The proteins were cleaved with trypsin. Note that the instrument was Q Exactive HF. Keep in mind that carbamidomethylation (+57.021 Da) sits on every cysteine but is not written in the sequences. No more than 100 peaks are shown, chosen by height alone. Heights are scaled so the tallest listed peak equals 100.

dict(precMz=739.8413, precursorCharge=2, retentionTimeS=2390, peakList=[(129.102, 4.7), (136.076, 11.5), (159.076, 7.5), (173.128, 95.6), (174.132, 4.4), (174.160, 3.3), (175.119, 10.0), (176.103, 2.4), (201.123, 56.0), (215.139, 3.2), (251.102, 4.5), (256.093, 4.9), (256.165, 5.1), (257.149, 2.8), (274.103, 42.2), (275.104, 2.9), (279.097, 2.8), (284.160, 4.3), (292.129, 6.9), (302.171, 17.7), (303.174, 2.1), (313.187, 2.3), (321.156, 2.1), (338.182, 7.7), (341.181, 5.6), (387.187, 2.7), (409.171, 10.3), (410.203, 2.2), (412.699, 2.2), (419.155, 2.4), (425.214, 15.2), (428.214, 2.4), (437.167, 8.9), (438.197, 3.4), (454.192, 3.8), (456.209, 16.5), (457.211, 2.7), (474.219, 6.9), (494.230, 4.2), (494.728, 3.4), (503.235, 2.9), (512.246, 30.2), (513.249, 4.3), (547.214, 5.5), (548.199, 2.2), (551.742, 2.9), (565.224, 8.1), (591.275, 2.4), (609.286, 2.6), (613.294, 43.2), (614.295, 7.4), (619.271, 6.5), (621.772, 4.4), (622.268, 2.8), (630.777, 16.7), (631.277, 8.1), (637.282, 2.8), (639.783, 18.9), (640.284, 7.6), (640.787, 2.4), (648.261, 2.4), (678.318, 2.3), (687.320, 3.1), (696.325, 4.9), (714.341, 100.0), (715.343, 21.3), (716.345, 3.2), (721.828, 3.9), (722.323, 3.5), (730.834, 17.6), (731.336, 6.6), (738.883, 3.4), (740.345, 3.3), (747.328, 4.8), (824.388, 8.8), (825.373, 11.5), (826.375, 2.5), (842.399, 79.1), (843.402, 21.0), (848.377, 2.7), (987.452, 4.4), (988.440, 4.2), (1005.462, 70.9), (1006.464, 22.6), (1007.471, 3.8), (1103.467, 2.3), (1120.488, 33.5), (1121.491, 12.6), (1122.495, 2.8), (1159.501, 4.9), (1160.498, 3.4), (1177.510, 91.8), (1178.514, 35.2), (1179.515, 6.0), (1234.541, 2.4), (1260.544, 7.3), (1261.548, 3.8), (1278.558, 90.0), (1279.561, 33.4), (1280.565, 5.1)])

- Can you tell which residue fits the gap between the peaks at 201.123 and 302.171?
  A difference of 101.048 is observed; it matches threonine (T), residue mass 101.048.

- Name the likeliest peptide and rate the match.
  SLTGDYQTTSSYR
Assignment confidence: firm, 99%
Other possibilities: nothing close

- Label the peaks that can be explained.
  [(136.076, "imm. Y"), (159.076, "internal TG"), (173.128, "a2"), (174.132, "a2 isotope"), (175.119, "y1"), (201.123, "b2"), (215.139, "internal LT"), (251.102, "internal SY"), (256.093, "internal TGD-H2O"), (274.103, "internal TGD"), (275.104, "internal TGD isotope"), (279.097, "internal DY"), (284.160, "b3-H2O"), (292.129, "internal YQ"), (302.171, "b3"), (303.174, "b3 isotope"), (321.156, "y2-NH3"), (338.182, "y2"), (341.181, "b4-H2O"), (387.187, "internal LTGD"), (412.699, "y7-H2O 2+"), (425.214, "y3"), (437.167, "internal TGDY"), (456.209, "b5-H2O"), (457.211, "b5-H2O isotope"), (474.219, "b5"), (503.235, "y8 2+"), (512.246, "y4"), (513.249, "y4 isotope"), (551.742, "y9-H2O 2+"), (609.286, "a6"), (613.294, "y5"), (614.295, "y5 isotope"), (619.271, "b6-H2O"), (630.777, "y11-H2O 2+"), (631.277, "y11-H2O 2+ isotope"), (637.282, "b6"), (639.783, "y11 2+"), (640.284, "y11 2+ isotope"), (640.787, "y11 2+ 2nd isotope"), (687.320, "y12-H2O 2+"), (696.325, "y12 2+"), (714.341, "y6"), (715.343, "y6 isotope"), (716.345, "y6 2nd isotope"), (730.834, "prec-H2O 2+"), (731.336, "prec-H2O 2+ isotope"), (747.328, "b7-H2O"), (824.388, "y7-H2O"), (825.373, "y7-NH3"), (826.375, "y7-NH3 isotope"), (842.399, "y7"), (843.402, "y7 isotope"), (848.377, "b8-H2O"), (987.452, "y8-H2O"), (988.440, "y8-NH3"), (1005.462, "y8"), (1006.464, "y8 isotope"), (1007.471, "y8 2nd isotope"), (1103.467, "y9-NH3"), (1120.488, "y9"), (1121.491, "y9 isotope"), (1122.495, "y9 2nd isotope"), (1159.501, "y10-H2O"), (1160.498, "y10-H2O isotope"), (1177.510, "y10"), (1178.514, "y10 isotope"), (1179.515, "y10 2nd isotope"), (1260.544, "y11-H2O"), (1261.548, "y11-H2O isotope"), (1278.558, "y11"), (1279.561, "y11 isotope"), (1280.565, "y11 2nd isotope")]

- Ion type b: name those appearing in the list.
  b2, b3, b5 and b6.

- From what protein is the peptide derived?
  KxYKxGKxW signal peptide domain-containing protein (JH395_08310, A0AAX1K6T1, Lactiplantibacillus plantarum), residues 1507 to 1519 (shared; other genes: 4).